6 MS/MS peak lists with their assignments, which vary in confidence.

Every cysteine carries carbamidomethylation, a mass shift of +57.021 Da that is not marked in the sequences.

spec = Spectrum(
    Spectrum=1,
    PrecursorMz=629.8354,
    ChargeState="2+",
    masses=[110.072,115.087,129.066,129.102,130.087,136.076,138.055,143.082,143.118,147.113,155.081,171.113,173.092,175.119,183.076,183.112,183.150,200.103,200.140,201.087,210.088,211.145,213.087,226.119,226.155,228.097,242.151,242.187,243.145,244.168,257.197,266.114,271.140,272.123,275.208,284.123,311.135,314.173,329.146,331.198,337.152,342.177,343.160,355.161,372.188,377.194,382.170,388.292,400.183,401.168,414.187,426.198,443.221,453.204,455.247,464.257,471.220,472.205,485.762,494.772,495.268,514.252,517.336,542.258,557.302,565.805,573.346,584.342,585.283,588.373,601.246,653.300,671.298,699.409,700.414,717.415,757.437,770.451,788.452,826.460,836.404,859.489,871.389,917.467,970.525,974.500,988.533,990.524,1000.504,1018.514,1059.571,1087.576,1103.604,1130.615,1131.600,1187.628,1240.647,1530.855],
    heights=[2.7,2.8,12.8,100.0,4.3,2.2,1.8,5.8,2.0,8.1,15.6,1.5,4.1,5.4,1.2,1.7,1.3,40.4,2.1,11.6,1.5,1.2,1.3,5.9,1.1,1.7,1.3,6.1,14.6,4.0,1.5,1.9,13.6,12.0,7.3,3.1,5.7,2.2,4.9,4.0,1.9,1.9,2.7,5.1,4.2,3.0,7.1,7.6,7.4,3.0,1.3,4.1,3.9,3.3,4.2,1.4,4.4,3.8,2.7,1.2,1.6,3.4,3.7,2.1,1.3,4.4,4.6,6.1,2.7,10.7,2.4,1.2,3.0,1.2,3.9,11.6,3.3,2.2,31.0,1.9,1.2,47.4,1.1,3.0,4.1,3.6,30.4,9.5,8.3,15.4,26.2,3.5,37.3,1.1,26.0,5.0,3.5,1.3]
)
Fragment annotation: 147.113: y1, 275.208: y2, 388.292: y3, 517.336: y4, 588.373: y5, 717.415: y6, 788.452: y7, 859.489: y8, 988.533: y9, 494.772: y9++, 1059.571: y10, 1130.615: y11, 565.805: y11++, 1187.628: y12, 129.066: b2, 200.103: b3, 271.140: b4, 400.183: b5, 471.220: b6, 542.258: b7, 671.298: b8, 129.102: y1-H2O, 130.087: y1-NH3, 257.197: y2-H2O, 699.409: y6-H2O, 970.525: y9-H2O, 485.762: y9-H2O++, 382.170: b5-H2O, 243.145: a4, 372.188: a5, 115.087: internal-AA-CO, 143.082: internal-AA, 173.092: internal-AE-CO, 183.076: internal-AE-H2O, 201.087: internal-AE, 242.187: internal-LK, 272.123: internal-AAE, 314.173: internal-AEL, 329.146: internal-GAAE, 343.160: internal-AAEA, 401.168: internal-EAAE
Proposed peptides:
1) AGAAEAAEAELKK: 99%
Formula: C53H91N15O20; Protein match: Aminomethyltransferase (LOC100824957, I1J202); Observed mass: 1257.656 Da

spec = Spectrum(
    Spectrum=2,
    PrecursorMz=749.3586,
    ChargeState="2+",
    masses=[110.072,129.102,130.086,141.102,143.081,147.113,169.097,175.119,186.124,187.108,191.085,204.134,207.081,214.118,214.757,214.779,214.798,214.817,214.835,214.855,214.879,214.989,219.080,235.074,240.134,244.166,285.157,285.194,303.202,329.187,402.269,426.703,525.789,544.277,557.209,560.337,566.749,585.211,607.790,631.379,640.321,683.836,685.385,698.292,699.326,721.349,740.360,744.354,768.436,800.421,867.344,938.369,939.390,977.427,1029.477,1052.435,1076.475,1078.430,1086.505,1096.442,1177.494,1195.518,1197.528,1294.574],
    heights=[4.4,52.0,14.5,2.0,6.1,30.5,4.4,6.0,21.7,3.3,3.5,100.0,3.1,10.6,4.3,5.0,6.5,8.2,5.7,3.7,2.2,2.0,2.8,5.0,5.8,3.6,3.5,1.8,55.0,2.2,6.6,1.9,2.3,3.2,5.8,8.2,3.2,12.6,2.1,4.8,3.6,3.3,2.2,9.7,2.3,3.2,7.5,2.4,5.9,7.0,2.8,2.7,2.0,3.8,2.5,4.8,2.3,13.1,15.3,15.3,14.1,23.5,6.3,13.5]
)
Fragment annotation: 147.113: y1, 204.134: y2, 303.202: y3, 402.269: y4, 560.337: y6, 631.379: y7, 525.789: y10++, 640.321: y13++, 683.836: y14++, 219.080: b2, 867.344: b8, 938.369: b9, 1096.442: b11, 1195.518: b12, 1294.574: b13, 129.102: y1-H2O, 130.086: y1-NH3, 186.124: y2-H2O, 187.108: y2-NH3, 285.194: y3-H2O, 1078.430: b11-H2O, 1177.494: b12-H2O, 191.085: a2, 740.360: p-H2O++, 110.072: imm H
Proposed peptides:
1) MSGGDH[Oxidation]IH[Oxidation]AGTVVGK: 50%
2) M[Oxidation]SGGDH[Oxidation]IHAGTVVGK: 20%
Observed mass: 1496.703 Da

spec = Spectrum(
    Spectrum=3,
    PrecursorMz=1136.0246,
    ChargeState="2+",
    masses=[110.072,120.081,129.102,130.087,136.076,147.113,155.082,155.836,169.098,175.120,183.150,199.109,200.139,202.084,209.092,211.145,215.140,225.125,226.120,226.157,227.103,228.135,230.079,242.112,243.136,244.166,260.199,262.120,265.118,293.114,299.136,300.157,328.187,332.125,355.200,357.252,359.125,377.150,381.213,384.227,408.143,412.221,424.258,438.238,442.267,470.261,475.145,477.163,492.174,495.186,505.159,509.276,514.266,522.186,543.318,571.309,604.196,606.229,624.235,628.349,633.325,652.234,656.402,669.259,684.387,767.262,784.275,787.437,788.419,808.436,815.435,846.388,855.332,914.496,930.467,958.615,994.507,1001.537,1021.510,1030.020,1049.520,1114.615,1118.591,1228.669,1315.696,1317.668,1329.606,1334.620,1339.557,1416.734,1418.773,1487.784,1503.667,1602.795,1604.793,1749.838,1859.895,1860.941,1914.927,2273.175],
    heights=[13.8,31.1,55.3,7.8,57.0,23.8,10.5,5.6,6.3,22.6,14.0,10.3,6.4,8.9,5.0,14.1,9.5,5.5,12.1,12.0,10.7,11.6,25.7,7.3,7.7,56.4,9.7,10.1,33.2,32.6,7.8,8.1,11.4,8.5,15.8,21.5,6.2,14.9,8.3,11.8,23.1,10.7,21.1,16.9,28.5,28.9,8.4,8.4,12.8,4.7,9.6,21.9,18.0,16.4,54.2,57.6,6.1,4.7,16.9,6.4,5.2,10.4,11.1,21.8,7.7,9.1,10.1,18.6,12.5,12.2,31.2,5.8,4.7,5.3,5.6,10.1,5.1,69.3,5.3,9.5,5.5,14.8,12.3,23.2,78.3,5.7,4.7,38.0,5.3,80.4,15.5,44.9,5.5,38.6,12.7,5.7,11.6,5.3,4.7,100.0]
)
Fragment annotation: 147.113: y1, 244.166: y2, 442.267: y4, 571.309: y5, 684.387: y6, 815.435: y7, 914.496: y8, 1001.537: y9, 1114.615: y10, 1228.669: y11, 1315.696: y12, 1416.734: y13, 1487.784: y14, 1602.795: y15, 1749.838: y16, 293.114: b2, 408.143: b3, 522.186: b4, 669.259: b5, 784.275: b6, 855.332: b7, 129.102: y1-H2O, 130.087: y1-NH3, 226.157: y2-H2O, 328.187: y3-NH3, 424.258: y4-H2O, 505.159: b4-NH3, 652.234: b5-NH3, 767.262: b6-NH3, 1339.557: b12-H2O, 265.118: a2, 199.109: internal-PT, 200.139: internal-NL-CO, 202.084: internal-SN, 209.092: internal-T[Formyl]P-H2O, 215.140: internal-IT[Formyl]-CO, 225.125: internal-IT[Formyl]-H2O, 227.103: internal-T[Formyl]P, 228.135: internal-NL, 230.079: internal-DN, 243.136: internal-IT[Formyl], 262.120: internal-NF, 492.174: internal-DNFD, 120.081: imm F, 136.076: imm Y
Proposed peptides:
1) YEDNFDATSNLSVMIT[Formyl]PTPK: 75%
2) YEDNFDATSNLSVMITPT[Formyl]PK: 5%
Observed mass: 2270.035 Da

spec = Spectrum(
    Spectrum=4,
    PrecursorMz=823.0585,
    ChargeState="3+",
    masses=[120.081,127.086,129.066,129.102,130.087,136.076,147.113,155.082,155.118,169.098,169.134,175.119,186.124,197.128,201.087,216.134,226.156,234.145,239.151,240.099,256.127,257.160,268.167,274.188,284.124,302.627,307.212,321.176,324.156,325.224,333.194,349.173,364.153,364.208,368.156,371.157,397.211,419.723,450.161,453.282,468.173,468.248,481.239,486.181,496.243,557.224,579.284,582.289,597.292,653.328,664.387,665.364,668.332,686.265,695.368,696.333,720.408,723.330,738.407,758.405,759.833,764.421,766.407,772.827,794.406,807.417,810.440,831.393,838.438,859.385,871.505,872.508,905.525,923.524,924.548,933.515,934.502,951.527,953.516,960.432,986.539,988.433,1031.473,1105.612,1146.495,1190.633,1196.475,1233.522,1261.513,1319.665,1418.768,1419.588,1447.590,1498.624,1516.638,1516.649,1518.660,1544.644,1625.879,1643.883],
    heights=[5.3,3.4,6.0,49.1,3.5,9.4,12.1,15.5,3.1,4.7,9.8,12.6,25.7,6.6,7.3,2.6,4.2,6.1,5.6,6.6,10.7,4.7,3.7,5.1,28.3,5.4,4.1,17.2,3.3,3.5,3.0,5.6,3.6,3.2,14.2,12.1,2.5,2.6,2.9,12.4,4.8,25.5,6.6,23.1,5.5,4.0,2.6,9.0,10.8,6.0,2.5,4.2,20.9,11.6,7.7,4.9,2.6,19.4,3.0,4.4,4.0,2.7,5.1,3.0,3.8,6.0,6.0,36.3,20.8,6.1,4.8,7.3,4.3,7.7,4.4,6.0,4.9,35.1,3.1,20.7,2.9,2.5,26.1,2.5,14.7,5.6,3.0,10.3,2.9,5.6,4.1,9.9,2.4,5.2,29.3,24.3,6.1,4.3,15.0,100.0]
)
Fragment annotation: 147.113: y1, 234.145: y2, 321.176: y3, 468.248: y4, 597.292: y5, 668.332: y6, 831.393: y7, 960.432: y8, 1031.473: y9, 1146.495: y10, 1233.522: y11, 1419.588: y13, 1516.649: y14, 186.124: b2, 257.160: b3, 453.282: b5, 838.438: b8, 419.723: b8++, 951.527: b9, 1105.612: b11, 129.102: y1-H2O, 130.087: y1-NH3, 216.134: y2-H2O, 579.284: y5-H2O, 1498.624: y14-H2O, 169.098: b2-NH3, 239.151: b3-H2O, 120.081: b3-H2O++, 933.515: b9-H2O, 934.502: b9-NH3, 268.167: internal-APV, 284.124: internal-PGE, 364.153: internal-AEY, 371.157: internal-PGES, 397.211: internal-APVT[Formyl], 486.181: internal-PGESD, 557.224: internal-PGESDA, 582.289: internal-PVT[Formyl]QQ, 695.368: internal-PVT[Formyl]QQL, 136.076: imm Y
Proposed peptides:
1) GKAPVT[Formyl]QQLPGESDAEYAEFSSK: 60%
Observed mass: 2466.154 Da

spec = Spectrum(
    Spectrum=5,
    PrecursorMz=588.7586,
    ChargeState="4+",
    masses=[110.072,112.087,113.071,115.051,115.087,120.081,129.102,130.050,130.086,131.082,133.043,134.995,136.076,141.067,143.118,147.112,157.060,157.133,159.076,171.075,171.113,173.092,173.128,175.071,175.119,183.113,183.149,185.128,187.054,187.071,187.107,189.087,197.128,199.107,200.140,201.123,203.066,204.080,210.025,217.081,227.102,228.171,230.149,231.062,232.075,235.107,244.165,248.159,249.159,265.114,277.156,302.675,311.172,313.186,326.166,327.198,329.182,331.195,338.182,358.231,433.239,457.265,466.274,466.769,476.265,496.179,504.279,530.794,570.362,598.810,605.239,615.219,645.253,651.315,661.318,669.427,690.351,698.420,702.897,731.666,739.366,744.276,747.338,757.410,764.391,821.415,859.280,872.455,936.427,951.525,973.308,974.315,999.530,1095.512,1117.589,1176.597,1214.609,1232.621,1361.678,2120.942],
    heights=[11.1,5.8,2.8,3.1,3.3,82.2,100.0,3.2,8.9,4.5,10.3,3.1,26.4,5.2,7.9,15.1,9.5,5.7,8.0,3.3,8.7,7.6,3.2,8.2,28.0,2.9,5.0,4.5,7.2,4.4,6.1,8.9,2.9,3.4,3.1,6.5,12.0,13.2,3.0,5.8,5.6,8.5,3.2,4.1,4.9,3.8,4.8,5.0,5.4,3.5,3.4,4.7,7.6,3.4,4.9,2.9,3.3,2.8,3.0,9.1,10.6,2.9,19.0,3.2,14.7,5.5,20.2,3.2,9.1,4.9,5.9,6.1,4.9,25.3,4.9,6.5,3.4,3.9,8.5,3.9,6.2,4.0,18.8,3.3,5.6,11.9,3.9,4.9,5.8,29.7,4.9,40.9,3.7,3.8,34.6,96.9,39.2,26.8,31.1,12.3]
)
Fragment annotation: no ion series assigned
Proposed peptides: none found
Observed mass: 2351.005 Da

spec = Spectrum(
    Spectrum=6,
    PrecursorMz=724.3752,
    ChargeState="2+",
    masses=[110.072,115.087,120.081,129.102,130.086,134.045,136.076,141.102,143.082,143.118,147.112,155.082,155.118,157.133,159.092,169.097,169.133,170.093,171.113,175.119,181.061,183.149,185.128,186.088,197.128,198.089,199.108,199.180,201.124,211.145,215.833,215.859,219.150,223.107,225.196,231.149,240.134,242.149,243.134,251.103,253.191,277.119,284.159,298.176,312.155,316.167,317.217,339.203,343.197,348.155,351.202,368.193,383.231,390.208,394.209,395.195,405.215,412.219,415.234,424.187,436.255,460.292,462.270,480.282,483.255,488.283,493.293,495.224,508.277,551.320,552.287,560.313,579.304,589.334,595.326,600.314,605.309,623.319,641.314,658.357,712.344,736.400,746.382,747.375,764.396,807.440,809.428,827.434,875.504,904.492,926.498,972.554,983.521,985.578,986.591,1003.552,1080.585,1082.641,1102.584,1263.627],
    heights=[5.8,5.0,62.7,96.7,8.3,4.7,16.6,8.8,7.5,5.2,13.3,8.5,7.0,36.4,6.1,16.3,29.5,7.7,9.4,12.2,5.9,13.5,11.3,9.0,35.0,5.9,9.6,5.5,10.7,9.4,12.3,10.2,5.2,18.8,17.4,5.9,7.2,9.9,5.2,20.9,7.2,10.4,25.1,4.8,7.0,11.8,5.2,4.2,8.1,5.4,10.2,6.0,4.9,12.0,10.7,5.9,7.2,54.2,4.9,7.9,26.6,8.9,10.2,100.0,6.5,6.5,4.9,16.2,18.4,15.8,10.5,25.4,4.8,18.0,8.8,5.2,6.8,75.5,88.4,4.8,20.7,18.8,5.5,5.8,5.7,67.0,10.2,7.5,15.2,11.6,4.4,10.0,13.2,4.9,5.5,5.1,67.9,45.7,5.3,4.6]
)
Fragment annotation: 134.045: y1, 641.314: y6, 712.344: y7, 1263.627: y11, 185.128: b2, 460.292: b4, 589.334: b5, 736.400: b6, 807.440: b7, 904.492: b8, 1003.552: b9, 312.155: y3-H2O, 157.133: a2, 316.167: internal-FAP, 348.155: internal-EFA, 395.195: internal-PVDT[Dehydrated], 405.215: internal-KFE, 415.234: internal-FAPV, 424.187: internal-FEF, 495.224: internal-FEFA, 508.277: internal-PVDT[Dehydrated]I, 120.081: imm F
Proposed peptides:
1) AIKFEFAPVDT[Dehydrated]ID: 50%
2) AIKFEFAPVDTID[Dehydrated]: 20%
3) AIKFEFAPVD[Dehydrated]TID: 15%
Observed mass: 1446.736 Da

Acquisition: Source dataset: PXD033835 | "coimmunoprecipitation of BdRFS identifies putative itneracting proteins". Sample source (organism): Brachypodium distachyon. Co-IP eluates run briefly on 12.5% SDS-PAGE, excised as single band, reduced, alkylated, in-gel trypsin digested; nanoLC on C18 PepMap 25 cm, 30 min gradient; Q Exactive HF-X top-15 DDA with HCD. Proteins were digested with trypsin. Fragment m/z values are singly charged equivalents where a charge could be assigned, and as recorded otherwise.